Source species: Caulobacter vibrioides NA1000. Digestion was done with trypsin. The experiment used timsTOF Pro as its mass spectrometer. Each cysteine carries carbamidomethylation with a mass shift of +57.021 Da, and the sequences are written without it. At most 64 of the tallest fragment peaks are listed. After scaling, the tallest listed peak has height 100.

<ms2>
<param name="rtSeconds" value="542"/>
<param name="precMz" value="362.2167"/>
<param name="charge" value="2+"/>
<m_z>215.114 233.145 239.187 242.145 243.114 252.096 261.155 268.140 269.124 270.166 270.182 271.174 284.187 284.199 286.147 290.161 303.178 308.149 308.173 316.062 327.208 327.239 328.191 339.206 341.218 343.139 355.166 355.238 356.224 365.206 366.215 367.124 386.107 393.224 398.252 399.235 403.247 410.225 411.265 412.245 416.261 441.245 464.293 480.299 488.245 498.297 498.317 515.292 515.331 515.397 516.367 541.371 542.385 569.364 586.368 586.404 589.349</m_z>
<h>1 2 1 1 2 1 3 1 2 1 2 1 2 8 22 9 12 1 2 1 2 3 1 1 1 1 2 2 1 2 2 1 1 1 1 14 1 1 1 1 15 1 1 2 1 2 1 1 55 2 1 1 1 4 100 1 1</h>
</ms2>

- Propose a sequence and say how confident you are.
  HAVIAGR (prob. 0.95)

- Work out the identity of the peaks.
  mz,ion
303.178,y3
416.261,y4
515.331,y5
586.368,y6
308.173,b3
215.114,y2-NH3
398.252,y4-H2O
399.235,y4-NH3
290.161,b3-H2O
403.247,b4-H2O
284.199,internal AVI
341.218,internal VIAG

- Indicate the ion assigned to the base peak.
  m/z 586.368 is identified as y6, representing the last 6 residues (AVIAGR), charge 1+.

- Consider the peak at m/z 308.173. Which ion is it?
  At m/z 308.173 the ion is b3, which denotes the first 3 residues (HAV), charge 1+.

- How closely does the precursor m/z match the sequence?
  +0.1 ppm, based on a calculated m/z of 362.2167.